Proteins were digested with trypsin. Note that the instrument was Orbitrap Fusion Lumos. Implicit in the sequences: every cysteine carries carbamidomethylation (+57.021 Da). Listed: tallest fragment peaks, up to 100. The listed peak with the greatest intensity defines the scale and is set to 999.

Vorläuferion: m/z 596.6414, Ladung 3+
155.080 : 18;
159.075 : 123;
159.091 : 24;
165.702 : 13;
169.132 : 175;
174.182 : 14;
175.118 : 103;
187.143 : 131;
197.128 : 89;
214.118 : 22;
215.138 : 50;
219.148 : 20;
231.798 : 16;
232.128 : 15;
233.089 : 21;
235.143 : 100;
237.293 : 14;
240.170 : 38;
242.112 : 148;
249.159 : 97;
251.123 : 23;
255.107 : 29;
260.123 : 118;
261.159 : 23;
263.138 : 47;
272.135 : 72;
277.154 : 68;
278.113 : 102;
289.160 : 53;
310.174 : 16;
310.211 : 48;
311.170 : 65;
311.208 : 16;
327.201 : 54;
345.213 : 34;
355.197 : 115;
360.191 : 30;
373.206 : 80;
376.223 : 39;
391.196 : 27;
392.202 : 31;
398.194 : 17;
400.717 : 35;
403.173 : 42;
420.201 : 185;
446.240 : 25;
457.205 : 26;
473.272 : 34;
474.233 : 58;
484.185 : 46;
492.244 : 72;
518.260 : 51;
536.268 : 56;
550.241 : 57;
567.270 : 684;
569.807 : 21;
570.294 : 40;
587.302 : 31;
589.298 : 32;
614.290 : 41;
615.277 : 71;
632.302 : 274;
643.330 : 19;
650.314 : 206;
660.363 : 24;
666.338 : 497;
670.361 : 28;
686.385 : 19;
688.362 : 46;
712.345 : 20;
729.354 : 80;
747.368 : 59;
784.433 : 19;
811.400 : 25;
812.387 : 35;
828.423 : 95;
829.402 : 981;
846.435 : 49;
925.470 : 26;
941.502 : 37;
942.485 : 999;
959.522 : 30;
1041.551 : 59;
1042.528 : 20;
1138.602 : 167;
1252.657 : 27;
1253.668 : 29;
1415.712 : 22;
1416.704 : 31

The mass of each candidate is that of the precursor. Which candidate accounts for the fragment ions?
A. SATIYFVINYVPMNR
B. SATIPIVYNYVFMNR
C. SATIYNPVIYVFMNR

Result: C, SATIYNPVIYVFMNR.

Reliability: confident
Labelled peaks:
y7	942.485
y6	829.402
y4	567.270
y5	666.338
b6-H2O	632.302
b6	650.314
y3	420.201
int. PV-CO	169.132
y9	1138.602
b3-H2O	242.112
int. TI-CO	187.143
b2	159.075
b3	260.123
b4-H2O	355.197
y1	175.118
int. YN	278.113
int. YV-CO	235.143
int. IY-CO	249.159
b8-H2O	828.423
int. PV	197.128
b4	373.206
b7-H2O	729.354
int. TIYN	492.244
y2-NH3	272.135
int. IY	277.154
int. NPV	311.170
b7	747.368
y8	1041.551
int. YNPV	474.233
y4-NH3	550.241
b5	536.268
y2	289.160
b5-H2O	518.260
int. TI	215.138
b8	846.435
int. PVI	310.211
int. YV	263.138
y3-NH3	403.173
int. VIY	376.223
b9-H2O	941.502
y6-NH3	812.387
int. PVIY	473.272
a4	345.213
y11 13C	1416.704
b9	959.522
y10 13C	1253.668
y10	1252.657
int. IYN	391.196
y7-NH3	925.470
y11	1415.712
y9^2	569.807
a3	232.128